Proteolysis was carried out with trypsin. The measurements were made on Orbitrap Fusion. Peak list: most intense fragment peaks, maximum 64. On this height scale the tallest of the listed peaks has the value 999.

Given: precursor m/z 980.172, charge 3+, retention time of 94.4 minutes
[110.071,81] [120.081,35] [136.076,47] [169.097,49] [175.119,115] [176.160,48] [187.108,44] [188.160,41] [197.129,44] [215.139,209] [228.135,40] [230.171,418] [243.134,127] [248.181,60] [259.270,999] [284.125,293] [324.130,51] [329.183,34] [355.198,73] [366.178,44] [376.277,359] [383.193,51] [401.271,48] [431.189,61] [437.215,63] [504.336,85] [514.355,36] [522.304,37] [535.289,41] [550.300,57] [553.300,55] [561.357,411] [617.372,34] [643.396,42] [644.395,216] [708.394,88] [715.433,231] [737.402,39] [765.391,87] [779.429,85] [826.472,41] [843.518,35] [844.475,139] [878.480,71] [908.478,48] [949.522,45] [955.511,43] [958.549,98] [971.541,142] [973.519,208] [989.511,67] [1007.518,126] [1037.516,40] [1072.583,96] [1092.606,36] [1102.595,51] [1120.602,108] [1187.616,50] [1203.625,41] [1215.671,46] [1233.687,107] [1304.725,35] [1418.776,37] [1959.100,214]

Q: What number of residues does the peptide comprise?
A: The peptide is 25 residues long.

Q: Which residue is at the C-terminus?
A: Lysine [K].

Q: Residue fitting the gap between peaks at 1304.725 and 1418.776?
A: Gap: 114.051 | Match: asparagine (N) | Residue mass: 114.043

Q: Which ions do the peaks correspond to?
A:
ion	m/z
y1	376.277
y2	504.336
y3	561.357
y4	708.394
y5	779.429
y6	908.478
y7	1037.516
b2	243.134
b9	1007.518
b10	1120.602
b11	1233.687
b12	1304.725
b13	1418.776
y4-CH4SO	644.395
y5-CH4SO	715.433
y6-CH4SO	844.475
y7-CH4SO	973.519
y8-CH4SO	1072.583
y9-CH4SO	1187.616
b5-H2O	553.300
b9-H2O	989.511
b10-H2O	1102.595
b11-H2O	1215.671
a2	215.139
a10	1092.606
PAD internal	284.125
ADH internal	324.130
LNT internal	329.183
DHL internal	366.178
PADV internal	383.193
LADH internal	437.215
immonium H	110.071
cleaved tag	230.171

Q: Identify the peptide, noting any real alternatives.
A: {"ELLNTLADHLLANTPADVEEAM[Oxidation]GQK[TMT6plex]": "99%"}

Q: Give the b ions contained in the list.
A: b2, b9, b10, b11, b12 and b13.

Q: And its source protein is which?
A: Elongation factor Ts (tsf, P80700), residues 90 to 114.